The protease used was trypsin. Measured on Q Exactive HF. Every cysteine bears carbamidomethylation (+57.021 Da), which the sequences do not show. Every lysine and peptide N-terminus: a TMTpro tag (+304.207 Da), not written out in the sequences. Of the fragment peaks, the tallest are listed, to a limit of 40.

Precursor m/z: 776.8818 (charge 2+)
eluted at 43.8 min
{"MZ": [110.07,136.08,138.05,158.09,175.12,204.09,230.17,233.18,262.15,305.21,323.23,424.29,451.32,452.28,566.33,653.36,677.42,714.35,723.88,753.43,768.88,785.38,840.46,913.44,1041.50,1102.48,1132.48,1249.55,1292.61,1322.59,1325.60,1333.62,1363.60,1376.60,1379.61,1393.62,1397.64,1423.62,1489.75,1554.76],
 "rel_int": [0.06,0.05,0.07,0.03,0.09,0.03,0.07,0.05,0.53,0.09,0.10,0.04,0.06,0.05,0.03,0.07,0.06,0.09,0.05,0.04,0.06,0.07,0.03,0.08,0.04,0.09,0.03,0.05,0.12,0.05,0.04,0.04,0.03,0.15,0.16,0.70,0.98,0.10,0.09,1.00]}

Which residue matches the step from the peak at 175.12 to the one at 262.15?
A gap of 87.03 fits serine (S), residue mass 87.03.

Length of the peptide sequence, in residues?
Number of residues: 11.

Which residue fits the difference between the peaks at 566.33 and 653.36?
The spacing comes out at 87.03. That corresponds to serine (S), residue mass 87.03.

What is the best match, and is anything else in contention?
#1 FNSVSSYSDSR - 99%

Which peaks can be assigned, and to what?
175.12: y(1) | 262.15: y(2) | 452.28: b(1) | 566.33: b(2) | 653.36: b(3) | 158.09: y(1)-NH3 | 424.29: a(1) | 136.08: Y immonium | 305.21: intact tag

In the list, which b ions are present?
b1, b2 and b3.

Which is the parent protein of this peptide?
Nitric oxide synthase 1 (Nos1, P29476), residues 845 to 855; the same sequence is also encoded elsewhere (other genes: 1).